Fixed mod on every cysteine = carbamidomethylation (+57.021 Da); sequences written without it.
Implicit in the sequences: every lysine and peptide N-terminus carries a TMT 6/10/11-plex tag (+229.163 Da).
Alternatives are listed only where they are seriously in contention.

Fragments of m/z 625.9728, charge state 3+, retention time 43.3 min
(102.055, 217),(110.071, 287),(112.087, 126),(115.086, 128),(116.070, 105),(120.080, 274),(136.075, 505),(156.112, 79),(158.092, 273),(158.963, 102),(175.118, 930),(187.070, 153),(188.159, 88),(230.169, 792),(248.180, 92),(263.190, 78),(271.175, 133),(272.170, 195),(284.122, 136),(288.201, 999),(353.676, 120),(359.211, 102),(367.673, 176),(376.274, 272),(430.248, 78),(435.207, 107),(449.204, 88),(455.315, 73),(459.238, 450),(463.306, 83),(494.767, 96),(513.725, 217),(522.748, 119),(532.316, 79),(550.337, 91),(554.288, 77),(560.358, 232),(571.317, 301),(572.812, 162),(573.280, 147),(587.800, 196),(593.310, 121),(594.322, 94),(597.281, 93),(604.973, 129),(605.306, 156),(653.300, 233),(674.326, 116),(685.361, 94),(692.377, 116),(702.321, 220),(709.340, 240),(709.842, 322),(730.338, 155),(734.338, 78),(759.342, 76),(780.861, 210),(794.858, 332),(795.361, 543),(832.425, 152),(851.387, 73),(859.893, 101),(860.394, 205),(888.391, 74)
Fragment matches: 102.06 [imm. E] | 112.09 [imm. R-17] | 120.08 [imm. F] | 158.09 [y1-17] | 175.12 [y1] | 187.07 [GE internal] | 230.17 [intact tag] | 271.18 [y2-17] | 284.12 [PGE internal] | 288.20 [y2] | 459.24 [b3] | 494.77 [y8(2+)] | 522.75 [b9(2+)] | 554.29 [y5-17] | 571.32 [y5] | 573.28 [b5] | 587.80 [y10(2+)] | 653.30 [b11(2+)] | 674.33 [a6] | 685.36 [y6] | 702.32 [b6] | 709.34 [y13(2+)] | 709.84 [y13(2+) M+1] | 730.34 [b13(2+)] | 759.34 [b7] | 794.86 [b14(2+)] | 795.36 [y15(2+)] | 832.43 [y7] | 860.39 [a8] | 888.39 [b8]
Possible identities:
1. GGDGGEGERFNPGELR, very high, 99%
Mods: only the fixed ones
Elemental formula: C75[13C]4H123N24[15N]O28
Explained intensity: 63%
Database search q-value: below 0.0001
From protein: Transcription elongation regulator 1 (Tcerg1, Q8CGF7)
Residues: 5-20
Organism: Mus musculus
Neutral mass: 1874.897 Da

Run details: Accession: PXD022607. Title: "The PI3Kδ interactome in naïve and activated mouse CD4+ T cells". The sample analysed here came from Mus musculus. Enzyme: trypsin. Instrument: Q Exactive Plus (fragmentation by HCD).